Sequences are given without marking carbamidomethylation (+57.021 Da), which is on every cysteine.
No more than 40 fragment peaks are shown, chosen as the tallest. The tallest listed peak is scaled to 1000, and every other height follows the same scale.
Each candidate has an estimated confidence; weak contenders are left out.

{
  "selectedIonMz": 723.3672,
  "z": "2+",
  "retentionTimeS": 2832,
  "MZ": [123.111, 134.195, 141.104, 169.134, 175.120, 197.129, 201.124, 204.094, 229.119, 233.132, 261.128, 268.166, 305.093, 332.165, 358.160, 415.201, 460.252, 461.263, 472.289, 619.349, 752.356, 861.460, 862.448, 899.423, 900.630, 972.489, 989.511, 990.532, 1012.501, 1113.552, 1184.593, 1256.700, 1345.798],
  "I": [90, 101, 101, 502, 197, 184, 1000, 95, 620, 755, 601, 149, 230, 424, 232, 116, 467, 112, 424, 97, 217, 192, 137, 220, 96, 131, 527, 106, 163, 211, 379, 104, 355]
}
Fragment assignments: 175.120 y1, 472.289 y4, 619.349 y5, 861.460 y7, 989.511 y8, 229.119 b2, 358.160 b3, 1184.593 b10, 972.489 y8-NH3, 201.124 a2
Candidate sequences:
1. DLEVQNQFPISR (0.90)
Molecular formula: C63H100N18O21 | Monoisotopic mass: 1444.7310 Da | Precursor error: -7.7 ppm | Intensity explained: 41% | Backbone bonds with an ion: 8 of 11 | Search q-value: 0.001 | Protein match: Uncharacterized protein (SMACR_05434, A0A8S8ZN17) | Residues: 319-330
Probably mixed in: M[+15.9949]LATLFYEPSTR, 2+, precursor 722.86. Ions: 261.128 b2, 332.165 b3, 460.252 y4, 752.356 y6, 899.423 y7, 1113.552 y9

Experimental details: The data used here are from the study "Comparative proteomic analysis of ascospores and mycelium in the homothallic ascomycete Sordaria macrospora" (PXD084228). The sample is from Sordaria macrospora. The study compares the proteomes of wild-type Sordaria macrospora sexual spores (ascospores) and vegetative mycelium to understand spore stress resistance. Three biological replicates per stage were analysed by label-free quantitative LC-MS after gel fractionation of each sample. The sample: genotype: wild type; medium: SWG medium. Digestion enzyme: trypsin. Run on Q Exactive HF, fragmented with HCD.